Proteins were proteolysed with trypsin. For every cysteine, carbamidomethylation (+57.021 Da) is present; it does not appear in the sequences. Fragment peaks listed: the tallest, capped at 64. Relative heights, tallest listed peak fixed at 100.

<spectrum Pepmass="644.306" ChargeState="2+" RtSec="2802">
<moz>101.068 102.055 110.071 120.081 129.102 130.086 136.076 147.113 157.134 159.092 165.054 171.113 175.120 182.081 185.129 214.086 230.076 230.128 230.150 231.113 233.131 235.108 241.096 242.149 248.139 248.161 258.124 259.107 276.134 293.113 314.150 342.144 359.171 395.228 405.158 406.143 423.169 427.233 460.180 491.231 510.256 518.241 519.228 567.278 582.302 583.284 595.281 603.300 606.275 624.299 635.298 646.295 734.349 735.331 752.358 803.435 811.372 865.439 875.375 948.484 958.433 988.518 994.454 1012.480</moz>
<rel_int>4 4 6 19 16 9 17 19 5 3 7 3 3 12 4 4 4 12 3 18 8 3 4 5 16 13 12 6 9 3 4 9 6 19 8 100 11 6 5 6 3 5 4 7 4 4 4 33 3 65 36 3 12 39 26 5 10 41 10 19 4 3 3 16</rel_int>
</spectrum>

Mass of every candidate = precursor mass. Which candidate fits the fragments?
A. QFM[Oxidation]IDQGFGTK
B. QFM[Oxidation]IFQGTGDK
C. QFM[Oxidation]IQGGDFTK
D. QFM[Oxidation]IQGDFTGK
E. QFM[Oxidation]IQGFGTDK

Which one? C, QFM[Oxidation]IQGGDFTK.

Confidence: near certain, 99%
Fragment matches: F immonium 120.08; y1-H2O+ 129.10; y1-NH3+ 130.09; y1+ 147.11; internal GGD 230.08; y2-H2O+ 230.15; internal IQ 242.15; a2+ 248.14; y2+ 248.16; b2-H2O+ 258.12; b2-NH3+ 259.11; b2+ 276.13; b3-CH4SO+ 359.17; y3+ 395.23; b3-H2O+ 405.16; b3-NH3+ 406.14; b3+ 423.17; y4+ 510.26; b4-H2O+ 518.24; b4-NH3+ 519.23; y5+ 567.28; y6+ 624.30; prec-H2O++ 635.30; b5-H2O+ 646.30; y7-H2O+ 734.35; y7-NH3+ 735.33; y7+ 752.36; y8+ 865.44; b8-H2O+ 875.38; y9-CH4SO+ 948.48; y9+ 1012.48